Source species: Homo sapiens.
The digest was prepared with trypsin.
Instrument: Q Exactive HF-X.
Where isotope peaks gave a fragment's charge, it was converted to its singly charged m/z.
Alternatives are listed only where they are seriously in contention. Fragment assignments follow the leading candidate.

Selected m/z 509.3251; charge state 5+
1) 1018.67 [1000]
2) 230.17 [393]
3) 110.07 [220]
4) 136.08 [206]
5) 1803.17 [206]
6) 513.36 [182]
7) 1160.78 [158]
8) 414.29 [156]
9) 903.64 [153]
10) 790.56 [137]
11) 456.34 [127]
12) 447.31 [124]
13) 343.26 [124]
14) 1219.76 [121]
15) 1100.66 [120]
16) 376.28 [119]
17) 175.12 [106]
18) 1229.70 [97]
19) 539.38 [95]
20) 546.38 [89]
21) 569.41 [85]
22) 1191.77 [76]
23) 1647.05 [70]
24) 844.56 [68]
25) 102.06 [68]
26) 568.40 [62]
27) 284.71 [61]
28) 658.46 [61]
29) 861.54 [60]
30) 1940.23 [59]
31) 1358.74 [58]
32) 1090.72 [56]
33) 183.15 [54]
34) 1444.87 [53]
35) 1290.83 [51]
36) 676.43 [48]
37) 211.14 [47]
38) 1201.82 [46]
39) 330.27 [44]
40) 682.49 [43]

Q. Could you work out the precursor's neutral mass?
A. 2541.589 Da, calculated as (m/z − 1.00728) × 5.

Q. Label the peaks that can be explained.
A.
376.28 → y1 +K(+229.16)
790.56 → y3 +GK(+229.16)
903.64 → y4 +I
1160.78 → y7 +GSI
1803.17 → y11
1940.23 → y12 +H
343.26 → b1 +(+229.16)-L
456.34 → b2 +L
539.38 → b3-CH4SO
1090.72 → b6-CH4SO
1219.76 → b7-CH4SO
102.06 → imm E
110.07 → imm H
230.17 → whole tag

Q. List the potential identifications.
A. (+229.16)-LLM(+15.99)HGK(+229.16)EVGSIIGK(+229.16)K(+229.16)
Chance of being right: 0.99

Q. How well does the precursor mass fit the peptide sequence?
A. The expected m/z is 509.3243, making the error +1.5 ppm.

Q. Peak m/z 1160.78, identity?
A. m/z 1160.78 is due to y7, that is, the last 7 residues (GSIIGKK), charge 1+.

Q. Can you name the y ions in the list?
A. y1, y3, y4, y7, y11 and y12.